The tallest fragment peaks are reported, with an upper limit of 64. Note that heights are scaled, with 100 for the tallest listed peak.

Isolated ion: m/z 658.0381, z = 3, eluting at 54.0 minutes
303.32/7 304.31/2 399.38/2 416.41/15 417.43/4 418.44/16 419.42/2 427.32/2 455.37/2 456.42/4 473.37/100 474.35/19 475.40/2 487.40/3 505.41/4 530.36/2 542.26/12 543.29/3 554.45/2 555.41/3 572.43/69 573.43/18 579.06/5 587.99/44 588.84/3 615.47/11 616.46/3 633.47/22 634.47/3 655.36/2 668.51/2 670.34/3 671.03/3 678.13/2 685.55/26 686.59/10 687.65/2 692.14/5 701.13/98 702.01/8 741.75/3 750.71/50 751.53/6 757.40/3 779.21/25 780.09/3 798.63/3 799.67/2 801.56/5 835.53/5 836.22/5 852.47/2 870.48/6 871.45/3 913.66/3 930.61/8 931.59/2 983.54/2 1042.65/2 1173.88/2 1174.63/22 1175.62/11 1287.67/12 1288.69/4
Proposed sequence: [iTRAQ8plex]-LSQPAEEDLIVGLQR (prob. 99%)
Theoretical neutral mass: 1971.0944 Da; Cleavages seen: 12 of 14; Protein match: Protein deacetylase HDAC6 (Hdac6, A0A1L5YJQ7); Protein positions: 58-72; Stretches of unproven order: P4-A5, Q14-R15
Peak identities:
303.32/7[y2] 304.31/2[unknown] 399.38/2[unknown] 416.41/15[y3] 417.43/4[y3 M+1] 418.44/16[b1] 419.42/2[b1 M+1] 427.32/2[unknown] 455.37/2[y4-H2O] 456.42/4[y4-NH3] 473.37/100[y4] 474.35/19[y4 M+1] 475.40/2[unknown] 487.40/3[b2-H2O] 505.41/4[b2] 530.36/2[unknown] 542.26/12[unknown] 543.29/3[unknown] 554.45/2[y5-H2O] 555.41/3[y5-NH3] 572.43/69[y5] 573.43/18[y5 M+1] 579.06/5[b8-H2O²⁺] 587.99/44[b8²⁺] 588.84/3[unknown] 615.47/11[b3-H2O] 616.46/3[unknown] 633.47/22[b3] 634.47/3[b3 M+1] 655.36/2[unknown] 668.51/2[unknown] 670.34/3[unknown] 671.03/3[unknown] 678.13/2[unknown] 685.55/26[y6] 686.59/10[y6 M+1] 687.65/2[unknown] 692.14/5[b10-H2O²⁺] 701.13/98[b10²⁺] 702.01/8[unknown] 741.75/3[unknown] 750.71/50[b11²⁺] 751.53/6[unknown] 757.40/3[unknown] 779.21/25[b12²⁺] 780.09/3[unknown] 798.63/3[y7] 799.67/2[y7 M+1] 801.56/5[b5] 835.53/5[b13²⁺] 836.22/5[unknown] 852.47/2[unknown] 870.48/6[unknown] 871.45/3[unknown] 913.66/3[y8] 930.61/8[b6] 931.59/2[b6 M+1] 983.54/2[unknown] 1042.65/2[y9] 1173.88/2[unknown] 1174.63/22[b8] 1175.62/11[b8 M+1] 1287.67/12[b9] 1288.69/4[b9 M+1]

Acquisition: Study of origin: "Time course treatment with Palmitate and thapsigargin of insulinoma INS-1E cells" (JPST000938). Taxonomy: Rattus rattus. The sample: material: INS-1E insulinoma cells; strain: INS-1E. Proteolytic enzyme: trypsin. Instrument: LTQ Orbitrap Velos; fragmentation: CID. Fragment tolerance: 0.5 m/z.